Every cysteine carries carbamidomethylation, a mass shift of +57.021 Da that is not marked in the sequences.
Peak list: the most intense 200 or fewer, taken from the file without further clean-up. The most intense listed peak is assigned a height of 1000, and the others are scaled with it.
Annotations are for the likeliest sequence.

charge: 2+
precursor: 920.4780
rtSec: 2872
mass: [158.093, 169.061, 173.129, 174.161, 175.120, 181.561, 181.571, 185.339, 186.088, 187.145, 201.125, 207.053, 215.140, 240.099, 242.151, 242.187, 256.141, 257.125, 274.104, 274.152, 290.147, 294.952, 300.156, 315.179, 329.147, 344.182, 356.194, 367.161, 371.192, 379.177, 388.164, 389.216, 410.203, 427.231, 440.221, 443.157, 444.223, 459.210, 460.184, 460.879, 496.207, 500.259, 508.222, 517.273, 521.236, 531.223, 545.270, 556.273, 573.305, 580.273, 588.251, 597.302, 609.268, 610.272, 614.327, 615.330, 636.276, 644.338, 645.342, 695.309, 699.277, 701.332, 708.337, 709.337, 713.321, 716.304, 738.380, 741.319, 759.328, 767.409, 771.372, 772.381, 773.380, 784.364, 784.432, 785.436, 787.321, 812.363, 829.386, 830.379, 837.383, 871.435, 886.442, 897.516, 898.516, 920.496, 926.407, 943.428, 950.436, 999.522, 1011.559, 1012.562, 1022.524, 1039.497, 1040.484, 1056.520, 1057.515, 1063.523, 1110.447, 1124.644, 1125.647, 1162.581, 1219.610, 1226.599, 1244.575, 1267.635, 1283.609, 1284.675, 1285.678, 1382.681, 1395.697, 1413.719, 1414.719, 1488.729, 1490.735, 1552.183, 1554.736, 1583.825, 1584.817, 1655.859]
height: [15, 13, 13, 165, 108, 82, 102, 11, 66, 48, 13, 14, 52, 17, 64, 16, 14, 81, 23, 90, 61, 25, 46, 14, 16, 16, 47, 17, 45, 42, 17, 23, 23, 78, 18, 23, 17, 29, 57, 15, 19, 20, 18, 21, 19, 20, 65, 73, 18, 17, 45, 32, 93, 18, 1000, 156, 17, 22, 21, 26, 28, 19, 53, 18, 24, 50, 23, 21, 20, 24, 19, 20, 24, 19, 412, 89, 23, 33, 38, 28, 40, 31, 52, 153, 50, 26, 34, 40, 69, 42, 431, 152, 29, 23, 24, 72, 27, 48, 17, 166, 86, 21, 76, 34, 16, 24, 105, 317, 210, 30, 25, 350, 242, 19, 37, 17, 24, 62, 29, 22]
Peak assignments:
175.120,y(1) +R
290.147,y(2) +D
389.216,y(3) +V
517.273,y(4) +Q
614.327,y(5) +P
784.432,y(6) +K[Acetyl]
897.516,y(7) +I
1011.559,y(8) +N
1124.644,y(9) +I
1284.675,y(10) +C
1413.719,y(11) +E
1583.825,y(12) +K[Acetyl]
186.088,b(2) +AN
257.125,b(3) +A
427.231,b(4) +K[Acetyl]
556.273,b(5) +E
716.304,b(6) +C
829.386,b(7) +I
943.428,b(8) +N
1056.520,b(9) +I
597.302,y(5)-NH3
767.409,y(6)-NH3
1395.697,y(11)-H2O
169.061,b(2)-NH3
240.099,b(3)-NH3
410.203,b(4)-NH3
699.277,b(6)-NH3
812.363,b(7)-NH3
926.407,b(8)-NH3
1039.497,b(9)-NH3
158.093,a(2)
242.151,internal AK[Acetyl]
300.156,internal K[Acetyl]E
356.194,internal NAK[Acetyl]
371.192,internal AK[Acetyl]E
388.164,internal CIN
460.184,internal K[Acetyl]EC
531.223,internal AK[Acetyl]EC
615.330,y(5) M+1
785.436,y(6) M+1
898.516,y(7) M+1
1012.562,y(8) M+1
1057.515,b(9) M+1
1125.647,y(9) M+1
1285.678,y(10) M+1
1414.719,y(11) M+1
1584.817,y(12) M+1
Match: ANAK[Acetyl]ECINIK[Acetyl]PQVDR
Reliability: good
Alternatives: nothing close
Mods: acetylation on K4 and acetylation on K10; Molecular formula: C77H130N24O26S; Monoisotopic mass: 1838.9309 Da; Cleavages seen: 13 of 14; Protein match: Adenosylhomocysteinase (SAH1, P39954); Protein positions: 316-330; Protein's organism: Saccharomyces cerevisiae; Order not shown by the fragments: A1-N2

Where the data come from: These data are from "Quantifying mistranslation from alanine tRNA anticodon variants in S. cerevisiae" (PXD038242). The biological source of the sample is Saccharomyces cerevisiae. The sample was digested using trypsin. Fragmentation was carried out by HCD, with Orbitrap Eclipse as the instrument.